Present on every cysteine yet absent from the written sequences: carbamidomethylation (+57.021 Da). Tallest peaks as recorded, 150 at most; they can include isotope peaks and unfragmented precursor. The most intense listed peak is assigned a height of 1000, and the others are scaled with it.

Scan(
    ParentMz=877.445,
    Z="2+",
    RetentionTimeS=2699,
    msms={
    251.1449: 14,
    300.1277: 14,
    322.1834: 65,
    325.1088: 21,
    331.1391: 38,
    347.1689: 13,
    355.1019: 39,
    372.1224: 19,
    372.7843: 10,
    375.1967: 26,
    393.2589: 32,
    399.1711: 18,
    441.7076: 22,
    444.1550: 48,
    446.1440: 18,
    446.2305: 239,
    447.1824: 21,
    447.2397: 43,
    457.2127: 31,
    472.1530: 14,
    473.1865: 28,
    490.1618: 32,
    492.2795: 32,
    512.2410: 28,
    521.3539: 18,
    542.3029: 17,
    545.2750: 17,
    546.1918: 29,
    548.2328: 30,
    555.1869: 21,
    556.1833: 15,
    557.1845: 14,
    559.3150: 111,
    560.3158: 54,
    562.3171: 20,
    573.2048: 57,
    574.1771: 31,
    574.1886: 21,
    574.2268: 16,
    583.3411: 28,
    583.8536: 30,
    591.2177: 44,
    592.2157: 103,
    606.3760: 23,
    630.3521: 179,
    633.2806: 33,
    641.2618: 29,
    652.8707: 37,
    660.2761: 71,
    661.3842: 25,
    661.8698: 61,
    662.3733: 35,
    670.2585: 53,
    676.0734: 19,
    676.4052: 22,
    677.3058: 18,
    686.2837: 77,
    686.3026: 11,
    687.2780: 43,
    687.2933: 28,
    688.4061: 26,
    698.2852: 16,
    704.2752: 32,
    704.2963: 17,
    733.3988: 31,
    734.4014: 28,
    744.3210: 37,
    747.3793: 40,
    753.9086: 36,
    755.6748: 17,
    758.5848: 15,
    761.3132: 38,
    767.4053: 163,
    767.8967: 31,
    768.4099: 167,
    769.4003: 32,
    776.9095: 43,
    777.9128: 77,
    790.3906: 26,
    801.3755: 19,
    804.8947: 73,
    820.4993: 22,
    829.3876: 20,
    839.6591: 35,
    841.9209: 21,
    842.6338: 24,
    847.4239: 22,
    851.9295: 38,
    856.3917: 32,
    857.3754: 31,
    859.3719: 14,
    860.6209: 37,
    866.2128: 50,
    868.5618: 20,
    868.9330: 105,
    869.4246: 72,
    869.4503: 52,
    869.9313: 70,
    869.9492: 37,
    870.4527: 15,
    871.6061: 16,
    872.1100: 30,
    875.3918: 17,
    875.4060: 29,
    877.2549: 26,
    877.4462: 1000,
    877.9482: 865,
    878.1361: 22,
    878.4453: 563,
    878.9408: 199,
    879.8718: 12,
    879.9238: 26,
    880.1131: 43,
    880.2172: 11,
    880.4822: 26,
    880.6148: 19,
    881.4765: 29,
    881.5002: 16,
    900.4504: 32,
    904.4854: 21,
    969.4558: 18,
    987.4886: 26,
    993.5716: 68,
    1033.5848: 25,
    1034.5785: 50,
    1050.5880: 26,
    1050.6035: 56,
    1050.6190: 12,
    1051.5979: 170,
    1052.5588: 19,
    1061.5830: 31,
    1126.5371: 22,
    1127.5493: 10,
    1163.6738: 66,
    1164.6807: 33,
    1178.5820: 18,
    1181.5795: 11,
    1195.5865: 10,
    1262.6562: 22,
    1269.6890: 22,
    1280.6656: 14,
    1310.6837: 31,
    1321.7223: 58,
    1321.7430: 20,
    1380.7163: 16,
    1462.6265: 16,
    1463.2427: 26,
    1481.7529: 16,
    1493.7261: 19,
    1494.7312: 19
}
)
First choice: SNACGTIGLIHAIANNK [secure, 99%]
PTMs: only the fixed ones | Elemental formula: C73H124N24O24S | Calculated monoisotopic mass: 1752.8941 Da | Backbone bonds with an ion: 14 of 16 | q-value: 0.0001 | Residues the ladder does not order: S1-N2, N16-K17
Peak identities: 375.1967 y3, 446.2305 y4, 559.3150 y5, 630.3521 y6, 767.4053 y7, 880.4822 y8, 993.5716 y9, 1050.6035 y10, 1163.6738 y11, 1321.7430 y13, 661.3842 y13++, 1481.7529 y14, 776.9095 y15++, 490.1618 b5, 591.2177 b6, 704.2963 b7, 761.3132 b8, 987.4886 b10, 1195.5865 b12, 1493.7261 b15, 747.3793 b15++, 1033.5848 y10-NH3, 652.8707 y13-NH3++, 767.8967 y15-H2O++, 768.4099 y15-NH3++, 472.1530 b5-H2O, 573.2048 b6-H2O, 574.1886 b6-NH3, 686.2837 b7-H2O, 687.2780 b7-NH3, 856.3917 b9-H2O, 857.3754 b9-NH3, 969.4558 b10-H2O, 868.9330 precursor-NH3++, 877.4462 precursor++, 300.1277 int(ANN), 322.1834 int(IHA), 560.3158 y5 isotope, 687.2933 b7-H2O isotope, 877.9482 precursor++ isotope, 878.4453 precursor++ 2nd isotope, 878.9408 precursor++ 3rd isotope, 1164.6807 y11 isotope, 1494.7312 b15 isotope

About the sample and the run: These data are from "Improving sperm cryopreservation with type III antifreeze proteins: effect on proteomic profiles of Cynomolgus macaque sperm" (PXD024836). The proteins were cleaved with trypsin. Acquisition was done on timsTOF Pro.